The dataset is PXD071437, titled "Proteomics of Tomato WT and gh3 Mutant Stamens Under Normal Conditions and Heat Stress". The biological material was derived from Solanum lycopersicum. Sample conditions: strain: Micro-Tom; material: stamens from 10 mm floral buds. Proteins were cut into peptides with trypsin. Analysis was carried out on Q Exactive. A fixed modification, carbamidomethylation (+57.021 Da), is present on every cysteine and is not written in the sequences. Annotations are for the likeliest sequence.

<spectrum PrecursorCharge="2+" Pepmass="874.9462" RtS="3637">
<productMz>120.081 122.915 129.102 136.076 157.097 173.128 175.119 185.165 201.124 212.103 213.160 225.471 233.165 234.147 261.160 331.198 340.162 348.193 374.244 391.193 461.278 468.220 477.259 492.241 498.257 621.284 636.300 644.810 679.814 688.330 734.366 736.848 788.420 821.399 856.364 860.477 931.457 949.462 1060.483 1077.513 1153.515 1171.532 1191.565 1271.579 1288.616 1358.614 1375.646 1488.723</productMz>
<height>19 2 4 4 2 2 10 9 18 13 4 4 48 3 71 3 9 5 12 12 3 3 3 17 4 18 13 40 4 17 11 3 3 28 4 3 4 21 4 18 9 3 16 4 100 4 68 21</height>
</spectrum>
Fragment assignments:
- 120.081: imm F
- 173.128: internal IS-CO
- 175.119: y1
- 201.124: internal IS
- 212.103: internal PN
- 233.165: a2
- 261.160: b2
- 340.162: internal PNQ
- 348.193: internal FIS
- 374.244: b3
- 391.193: y3
- 461.278: b4
- 468.220: internal PNQQ
- 492.241: y4
- 621.284: y5
- 636.300: y11-NH3^2
- 644.810: y11^2
- 679.814: y12-NH3^2
- 688.330: y12^2
- 734.366: y6
- 821.399: y7
- 931.457: y8-H2O
- 949.462: y8
- 1060.483: y9-NH3
- 1077.513: y9
- 1191.565: y10
- 1271.579: y11-NH3
- 1288.616: y11
- 1358.614: y12-NH3
- 1375.646: y12
- 1488.723: y13
Top hit: LFISPNQQSLETSER
Certainty: firm
Other candidates: none
Modifications: none | Theoretical neutral mass: 1747.8741 Da | Explained intensity: 90% | Bonds covered: 12 of 14 | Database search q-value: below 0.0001 | Protein: Transcription factor Pur-alpha 1 (A0A3Q7EDB7) | Location: 43-57 | Precursor neutral mass: 1747.878 Da